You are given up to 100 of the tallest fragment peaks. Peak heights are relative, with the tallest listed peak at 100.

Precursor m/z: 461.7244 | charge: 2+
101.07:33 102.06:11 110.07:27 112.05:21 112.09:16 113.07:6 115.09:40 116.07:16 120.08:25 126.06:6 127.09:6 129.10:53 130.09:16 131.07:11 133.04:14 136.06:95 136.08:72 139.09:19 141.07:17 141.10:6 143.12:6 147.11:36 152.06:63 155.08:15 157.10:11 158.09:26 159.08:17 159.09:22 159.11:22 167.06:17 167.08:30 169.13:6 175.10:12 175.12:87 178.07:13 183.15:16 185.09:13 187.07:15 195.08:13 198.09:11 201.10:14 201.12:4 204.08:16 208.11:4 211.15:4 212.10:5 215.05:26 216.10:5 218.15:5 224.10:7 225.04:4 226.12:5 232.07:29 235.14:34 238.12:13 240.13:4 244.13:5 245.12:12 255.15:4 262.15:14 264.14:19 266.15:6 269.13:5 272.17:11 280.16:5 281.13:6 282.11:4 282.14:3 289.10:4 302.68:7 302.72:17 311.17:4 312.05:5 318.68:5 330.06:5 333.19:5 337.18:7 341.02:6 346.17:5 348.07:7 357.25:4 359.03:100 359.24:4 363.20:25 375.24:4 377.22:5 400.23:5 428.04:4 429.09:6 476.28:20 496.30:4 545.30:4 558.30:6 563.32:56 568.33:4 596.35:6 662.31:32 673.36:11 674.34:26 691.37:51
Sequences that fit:
1. AC[+57.0215]QSLTSR	very high, 99%
Molecular formula: C35H63N13O14S; Mass error: +0.5 ppm; Share of listed intensity explained: 27%; Backbone bonds with an ion: 6 of 7; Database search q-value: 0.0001; Protein match: Plectin/eS10 N-terminal domain-containing protein (NCU06743, F5HE85); Species: Neurospora crassa; Order not fixed by the main ion series: A1-C2
Peak labels: imm(Q) at 101.07, imm(R-NH3) at 112.09, imm(C(cam)) at 133.04, y1-NH3 at 158.09, y1 at 175.12, a2 at 204.08, b2 at 232.07, y2-NH3 at 245.12, y2 at 262.15, y6-H2O++ at 337.18, y3-NH3 at 346.17, y3 at 363.20, y4 at 476.28, y5-H2O at 545.30, y5 at 563.32, y6-H2O at 673.36, y6-NH3 at 674.34, y6 at 691.37

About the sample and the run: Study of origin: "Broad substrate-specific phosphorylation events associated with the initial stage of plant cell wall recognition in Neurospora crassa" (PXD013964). The sample originates from Neurospora crassa. Protein digestion was performed with trypsin. What were the spectra measured on? Q Exactive.